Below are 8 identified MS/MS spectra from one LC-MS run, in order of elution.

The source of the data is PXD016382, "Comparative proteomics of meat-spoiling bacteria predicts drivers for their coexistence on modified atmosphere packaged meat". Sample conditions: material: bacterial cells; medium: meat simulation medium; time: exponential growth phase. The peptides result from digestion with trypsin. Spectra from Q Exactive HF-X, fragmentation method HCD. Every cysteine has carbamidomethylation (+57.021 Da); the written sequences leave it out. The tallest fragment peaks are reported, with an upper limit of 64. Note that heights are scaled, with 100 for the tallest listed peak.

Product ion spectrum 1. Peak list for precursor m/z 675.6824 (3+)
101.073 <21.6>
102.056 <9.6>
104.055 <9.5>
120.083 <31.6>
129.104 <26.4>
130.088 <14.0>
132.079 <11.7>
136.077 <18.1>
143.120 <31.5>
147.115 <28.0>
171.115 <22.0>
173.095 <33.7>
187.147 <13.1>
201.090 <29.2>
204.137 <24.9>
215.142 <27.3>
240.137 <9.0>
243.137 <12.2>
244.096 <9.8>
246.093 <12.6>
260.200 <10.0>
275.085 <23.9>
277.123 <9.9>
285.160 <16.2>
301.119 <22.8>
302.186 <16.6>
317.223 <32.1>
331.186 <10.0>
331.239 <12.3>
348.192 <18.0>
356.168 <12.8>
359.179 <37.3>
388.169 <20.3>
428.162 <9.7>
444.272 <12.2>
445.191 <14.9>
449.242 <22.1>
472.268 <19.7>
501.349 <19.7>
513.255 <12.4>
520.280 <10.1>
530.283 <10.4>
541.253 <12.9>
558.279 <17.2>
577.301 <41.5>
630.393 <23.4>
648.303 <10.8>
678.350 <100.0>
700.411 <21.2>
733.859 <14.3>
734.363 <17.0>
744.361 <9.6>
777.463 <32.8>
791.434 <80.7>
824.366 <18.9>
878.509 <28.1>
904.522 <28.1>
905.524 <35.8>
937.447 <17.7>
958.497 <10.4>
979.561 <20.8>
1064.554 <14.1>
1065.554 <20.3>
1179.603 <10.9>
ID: AEQKTDAN[Deamidated]GQTTFEGLALK picked at isotope +2
Probability correct: 85%
Lower-ranked matches: nothing close
Bonds covered: 10 of 18
Labelled peaks: {"147.115": "y1", "260.200": "y2", "331.239": "y3", "501.349": "y5", "630.393": "y6", "777.463": "y7", "878.509": "y8", "979.561": "y9", "201.090": "b2", "744.361": "b7", "129.104": "y1-H2O", "130.088": "y1-NH3", "173.095": "a2", "244.096": "internal AN[Deamidated]G", "301.119": "internal N[Deamidated]GQ", "101.073": "immonium Q", "102.056": "immonium E", "120.083": "immonium F"}

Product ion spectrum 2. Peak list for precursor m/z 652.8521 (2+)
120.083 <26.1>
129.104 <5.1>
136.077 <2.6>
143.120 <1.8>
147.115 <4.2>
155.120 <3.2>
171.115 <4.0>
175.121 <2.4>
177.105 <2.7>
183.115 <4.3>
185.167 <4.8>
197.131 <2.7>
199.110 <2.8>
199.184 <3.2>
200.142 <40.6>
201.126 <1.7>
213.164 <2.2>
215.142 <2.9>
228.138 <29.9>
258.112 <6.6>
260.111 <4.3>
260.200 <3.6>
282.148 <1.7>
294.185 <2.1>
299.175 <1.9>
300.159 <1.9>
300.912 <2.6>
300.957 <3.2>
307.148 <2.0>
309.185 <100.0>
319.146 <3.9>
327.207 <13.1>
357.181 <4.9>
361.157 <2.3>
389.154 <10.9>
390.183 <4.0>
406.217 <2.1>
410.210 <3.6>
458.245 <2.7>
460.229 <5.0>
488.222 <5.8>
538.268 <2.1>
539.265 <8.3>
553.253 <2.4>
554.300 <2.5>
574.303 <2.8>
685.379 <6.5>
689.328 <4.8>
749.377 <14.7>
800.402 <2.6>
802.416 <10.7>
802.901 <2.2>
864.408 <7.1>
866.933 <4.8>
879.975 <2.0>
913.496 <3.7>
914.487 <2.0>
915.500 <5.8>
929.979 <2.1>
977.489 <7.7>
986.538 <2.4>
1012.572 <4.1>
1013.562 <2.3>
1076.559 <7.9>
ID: NIVIDPVM[Oxidation]VCK picked at isotope +1
Probability correct: 99%
Lower-ranked matches: nothing close
Bonds covered: 8 of 10
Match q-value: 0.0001
Labelled peaks: {"147.115": "y1", "307.148": "y2", "406.217": "y3", "553.253": "y4", "749.377": "y6", "864.408": "y7", "977.489": "y8", "1076.559": "y9", "228.138": "b2", "327.207": "b3", "129.104": "y1-H2O", "685.379": "y6-CH4SO", "800.402": "y7-CH4SO", "913.496": "y8-CH4SO", "200.142": "a2"}

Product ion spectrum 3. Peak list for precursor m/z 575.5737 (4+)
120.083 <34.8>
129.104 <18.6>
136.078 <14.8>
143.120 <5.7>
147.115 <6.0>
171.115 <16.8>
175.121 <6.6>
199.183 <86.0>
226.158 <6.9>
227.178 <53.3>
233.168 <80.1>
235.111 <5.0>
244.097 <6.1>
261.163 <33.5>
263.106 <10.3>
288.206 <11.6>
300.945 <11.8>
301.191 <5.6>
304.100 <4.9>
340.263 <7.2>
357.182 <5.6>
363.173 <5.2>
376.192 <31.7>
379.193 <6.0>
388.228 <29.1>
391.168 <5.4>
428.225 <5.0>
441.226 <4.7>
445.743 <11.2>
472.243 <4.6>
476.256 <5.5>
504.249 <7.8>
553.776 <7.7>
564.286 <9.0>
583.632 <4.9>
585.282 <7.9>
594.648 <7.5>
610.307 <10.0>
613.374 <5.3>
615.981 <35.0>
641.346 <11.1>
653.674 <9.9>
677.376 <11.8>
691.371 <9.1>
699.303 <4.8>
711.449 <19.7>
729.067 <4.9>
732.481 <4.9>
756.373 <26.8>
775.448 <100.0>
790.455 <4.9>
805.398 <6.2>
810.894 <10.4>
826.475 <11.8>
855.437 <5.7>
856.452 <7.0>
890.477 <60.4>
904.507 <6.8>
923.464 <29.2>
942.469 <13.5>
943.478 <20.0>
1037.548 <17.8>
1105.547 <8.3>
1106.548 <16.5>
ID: ILLLPKDENDDKNIIM[Oxidation]EIR picked at isotope +1
Probability correct: 99%
Lower-ranked matches: nothing close
Bonds covered: 12 of 18
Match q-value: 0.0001
Labelled peaks: {"175.121": "y1", "288.206": "y2", "564.286": "y4", "677.376": "y5", "790.455": "y6", "904.507": "y7", "810.894": "y13²⁺", "583.632": "y14³⁺", "923.464": "y15²⁺", "615.981": "y15³⁺", "653.674": "y16³⁺", "691.371": "y17³⁺", "729.067": "y18³⁺", "227.178": "b2", "340.263": "b3", "613.374": "y5-CH4SO", "199.183": "a2", "699.303": "internal PKDEND"}

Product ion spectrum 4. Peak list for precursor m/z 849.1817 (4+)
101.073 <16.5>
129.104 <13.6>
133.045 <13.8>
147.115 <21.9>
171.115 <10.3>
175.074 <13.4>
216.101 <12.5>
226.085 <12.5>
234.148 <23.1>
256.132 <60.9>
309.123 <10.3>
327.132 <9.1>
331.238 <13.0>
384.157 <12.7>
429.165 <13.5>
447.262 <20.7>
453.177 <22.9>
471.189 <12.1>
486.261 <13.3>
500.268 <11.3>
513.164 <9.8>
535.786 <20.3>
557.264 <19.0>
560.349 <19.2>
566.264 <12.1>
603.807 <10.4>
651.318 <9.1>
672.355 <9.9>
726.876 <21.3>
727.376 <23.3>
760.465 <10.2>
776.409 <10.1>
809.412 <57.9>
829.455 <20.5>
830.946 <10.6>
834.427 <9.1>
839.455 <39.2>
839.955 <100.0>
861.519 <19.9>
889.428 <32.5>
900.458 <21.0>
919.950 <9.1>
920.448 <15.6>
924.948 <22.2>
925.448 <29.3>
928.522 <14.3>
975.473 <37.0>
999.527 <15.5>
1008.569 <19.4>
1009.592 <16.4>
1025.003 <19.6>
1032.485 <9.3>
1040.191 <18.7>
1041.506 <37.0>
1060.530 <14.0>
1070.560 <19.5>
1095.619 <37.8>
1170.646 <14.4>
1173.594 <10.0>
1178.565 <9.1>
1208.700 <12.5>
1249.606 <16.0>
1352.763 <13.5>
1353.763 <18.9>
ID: NSAPSEDKPFVVAVTACPTGIAHTYMAEDALK picked at isotope +3
Probability correct: 85%
Lower-ranked matches: nothing close
Bonds covered: 12 of 31
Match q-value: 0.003
Labelled peaks: {"147.115": "y1", "331.238": "y3", "1041.506": "y9", "1178.565": "y10", "1249.606": "y11", "809.412": "y15²⁺", "889.428": "y16²⁺", "924.948": "y17²⁺", "975.473": "y18²⁺", "1025.003": "y19²⁺", "1060.530": "y20²⁺", "1040.191": "y29³⁺", "129.104": "y1-H2O", "256.132": "internal SAP", "429.165": "internal PSED", "557.264": "internal PSEDK", "133.045": "immonium C(cam)", "925.448": "y17²⁺ iso1"}

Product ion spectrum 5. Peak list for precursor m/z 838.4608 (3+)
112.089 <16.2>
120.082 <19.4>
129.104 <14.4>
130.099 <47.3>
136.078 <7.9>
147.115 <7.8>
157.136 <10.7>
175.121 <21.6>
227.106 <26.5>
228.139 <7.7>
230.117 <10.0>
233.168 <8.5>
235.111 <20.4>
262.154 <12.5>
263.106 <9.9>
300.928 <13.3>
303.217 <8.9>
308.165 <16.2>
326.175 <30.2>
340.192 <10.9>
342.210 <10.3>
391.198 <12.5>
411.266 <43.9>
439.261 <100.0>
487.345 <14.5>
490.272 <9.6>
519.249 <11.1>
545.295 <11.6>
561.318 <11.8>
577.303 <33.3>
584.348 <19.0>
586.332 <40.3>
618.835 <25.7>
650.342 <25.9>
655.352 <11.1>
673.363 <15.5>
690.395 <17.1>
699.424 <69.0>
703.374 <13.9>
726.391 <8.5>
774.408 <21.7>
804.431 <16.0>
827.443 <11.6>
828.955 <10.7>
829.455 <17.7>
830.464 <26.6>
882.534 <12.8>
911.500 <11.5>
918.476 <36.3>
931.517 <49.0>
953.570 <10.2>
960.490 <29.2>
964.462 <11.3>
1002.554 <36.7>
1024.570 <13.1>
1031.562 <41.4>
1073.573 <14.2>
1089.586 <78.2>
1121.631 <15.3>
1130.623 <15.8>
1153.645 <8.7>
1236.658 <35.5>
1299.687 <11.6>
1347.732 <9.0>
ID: LNDKLPETIETQVLNNLSVESR picked at isotope +1
Probability correct: 99%
Lower-ranked matches: nothing close
Bonds covered: 12 of 21
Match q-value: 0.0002
Labelled peaks: {"175.121": "y1", "262.154": "y2", "391.198": "y3", "490.272": "y4", "577.303": "y5", "804.431": "y7", "918.476": "y8", "1031.562": "y9", "1130.623": "y10", "228.139": "b2", "584.348": "b5", "911.500": "b8", "673.363": "y6-NH3", "1236.658": "b11-H2O", "618.835": "b11-H2O²⁺", "340.192": "internal LPE", "112.089": "immonium R-NH3"}

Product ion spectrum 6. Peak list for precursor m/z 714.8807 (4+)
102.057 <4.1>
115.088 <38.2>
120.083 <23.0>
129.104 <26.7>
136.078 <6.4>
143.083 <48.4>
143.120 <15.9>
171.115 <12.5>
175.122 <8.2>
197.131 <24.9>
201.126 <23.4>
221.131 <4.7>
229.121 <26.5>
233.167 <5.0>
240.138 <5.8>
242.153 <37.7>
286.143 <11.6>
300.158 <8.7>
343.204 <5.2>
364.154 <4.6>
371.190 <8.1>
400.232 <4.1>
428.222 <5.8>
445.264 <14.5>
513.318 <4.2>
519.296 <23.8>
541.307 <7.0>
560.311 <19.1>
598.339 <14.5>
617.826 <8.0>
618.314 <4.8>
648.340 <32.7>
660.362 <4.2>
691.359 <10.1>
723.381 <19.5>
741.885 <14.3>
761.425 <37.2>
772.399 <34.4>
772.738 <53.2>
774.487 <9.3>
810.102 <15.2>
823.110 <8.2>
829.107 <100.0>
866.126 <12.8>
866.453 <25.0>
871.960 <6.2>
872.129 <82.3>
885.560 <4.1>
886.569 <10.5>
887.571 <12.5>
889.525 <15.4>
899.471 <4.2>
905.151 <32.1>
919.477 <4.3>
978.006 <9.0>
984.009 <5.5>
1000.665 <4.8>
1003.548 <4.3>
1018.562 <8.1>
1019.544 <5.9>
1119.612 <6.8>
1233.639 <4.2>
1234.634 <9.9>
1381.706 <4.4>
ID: AAVEGLFGRPDFITFDTEKLEGSLSR picked at isotope +1
Probability correct: 99%
Lower-ranked matches: nothing close
Bonds covered: 18 of 25
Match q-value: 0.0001
Labelled peaks: {"175.122": "y1", "519.296": "y5", "648.340": "y6", "761.425": "y7", "889.525": "y8", "445.264": "y8²⁺", "1018.562": "y9", "1119.612": "y10", "560.311": "y10²⁺", "1234.634": "y11", "617.826": "y11²⁺", "1381.706": "y12", "691.359": "y12²⁺", "741.885": "y13²⁺", "871.960": "y15²⁺", "978.006": "y17²⁺", "723.381": "y19³⁺", "772.399": "y20³⁺", "810.102": "y21³⁺", "829.107": "y22³⁺", "872.129": "y23³⁺", "905.151": "y24³⁺", "143.083": "b2", "242.153": "b3", "428.222": "b5", "541.307": "b6", "919.477": "b17²⁺", "115.088": "a2", "143.120": "internal AV-CO", "171.115": "internal AV", "201.126": "internal SL", "229.121": "internal VE", "286.143": "internal VEG", "300.158": "internal AVE", "364.154": "internal TFD", "102.057": "immonium E", "120.083": "immonium F", "772.738": "y20³⁺ iso1"}

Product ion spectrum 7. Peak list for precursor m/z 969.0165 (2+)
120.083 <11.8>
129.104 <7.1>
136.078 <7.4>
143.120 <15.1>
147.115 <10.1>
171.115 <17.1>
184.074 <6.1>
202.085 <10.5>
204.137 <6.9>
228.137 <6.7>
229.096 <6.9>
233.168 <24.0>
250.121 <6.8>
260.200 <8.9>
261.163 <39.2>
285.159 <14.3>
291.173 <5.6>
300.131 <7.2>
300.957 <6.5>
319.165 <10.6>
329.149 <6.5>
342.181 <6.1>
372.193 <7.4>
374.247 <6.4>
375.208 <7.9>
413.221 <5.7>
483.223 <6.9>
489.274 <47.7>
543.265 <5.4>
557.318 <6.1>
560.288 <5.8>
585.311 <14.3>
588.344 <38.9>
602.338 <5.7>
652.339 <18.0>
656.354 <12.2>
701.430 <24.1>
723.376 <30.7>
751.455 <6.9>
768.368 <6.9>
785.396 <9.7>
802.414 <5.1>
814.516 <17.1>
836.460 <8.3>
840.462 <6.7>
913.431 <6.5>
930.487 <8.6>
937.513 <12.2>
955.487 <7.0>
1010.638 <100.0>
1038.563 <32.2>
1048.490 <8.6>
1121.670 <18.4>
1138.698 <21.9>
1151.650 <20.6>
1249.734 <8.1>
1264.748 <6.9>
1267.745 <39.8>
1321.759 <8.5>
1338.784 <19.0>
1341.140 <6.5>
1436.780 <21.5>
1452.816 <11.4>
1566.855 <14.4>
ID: AVNSEN[Deamidated]GLITTIAYGLDGK
Probability correct: 85%
Lower-ranked matches: AVNSENGLITTIAYGLDGK picked at isotope +1 (confidence 10%)
Bonds covered: 15 of 18
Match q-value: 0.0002
Labelled peaks under the best match: {"147.115": "y1", "204.137": "y2", "319.165": "y3", "489.274": "y5", "652.339": "y6", "723.376": "y7", "836.460": "y8", "937.513": "y9", "1038.563": "y10", "1151.650": "y11", "1321.759": "y13", "1436.780": "y14", "171.115": "b2", "285.159": "b3", "372.193": "b4", "129.104": "y1-H2O", "483.223": "b5-H2O", "768.368": "b8-H2O", "143.120": "a2", "136.078": "immonium Y"}

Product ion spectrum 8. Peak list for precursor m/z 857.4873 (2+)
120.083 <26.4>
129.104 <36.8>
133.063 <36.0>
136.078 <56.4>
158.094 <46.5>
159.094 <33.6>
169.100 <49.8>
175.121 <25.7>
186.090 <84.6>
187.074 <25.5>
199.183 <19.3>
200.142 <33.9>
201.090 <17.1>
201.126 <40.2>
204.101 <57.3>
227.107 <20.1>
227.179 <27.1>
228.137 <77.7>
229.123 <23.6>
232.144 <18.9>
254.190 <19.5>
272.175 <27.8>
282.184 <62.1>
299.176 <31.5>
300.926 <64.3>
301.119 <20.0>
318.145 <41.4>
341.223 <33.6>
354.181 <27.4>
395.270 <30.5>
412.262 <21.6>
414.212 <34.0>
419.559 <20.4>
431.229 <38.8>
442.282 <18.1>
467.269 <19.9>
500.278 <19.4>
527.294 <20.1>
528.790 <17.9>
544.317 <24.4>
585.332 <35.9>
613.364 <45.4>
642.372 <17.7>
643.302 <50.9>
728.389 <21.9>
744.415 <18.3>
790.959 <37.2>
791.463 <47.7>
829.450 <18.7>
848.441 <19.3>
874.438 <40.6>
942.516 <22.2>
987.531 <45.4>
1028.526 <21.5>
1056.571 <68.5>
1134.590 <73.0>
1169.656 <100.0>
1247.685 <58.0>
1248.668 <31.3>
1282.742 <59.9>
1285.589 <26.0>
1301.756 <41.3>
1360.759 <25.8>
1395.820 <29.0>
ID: KEELIDTLNILLNAN picked at isotope +1
Probability correct: 99%
Lower-ranked matches: nothing close
Bonds covered: 9 of 14
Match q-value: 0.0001
Labelled peaks: {"133.063": "y1", "204.101": "y2", "318.145": "y3", "431.229": "y4", "544.317": "y5", "500.278": "b4", "613.364": "b5", "728.389": "b6", "1056.571": "b9", "528.790": "b9²⁺", "1169.656": "b10", "585.332": "b10²⁺", "1282.742": "b11", "1395.820": "b12", "790.959": "b14²⁺", "186.090": "y2-H2O", "187.074": "y2-NH3", "301.119": "y3-NH3", "527.294": "y5-NH3", "299.176": "internal LNA", "341.223": "internal LNI", "412.262": "internal LLNA", "791.463": "b14²⁺ iso1"}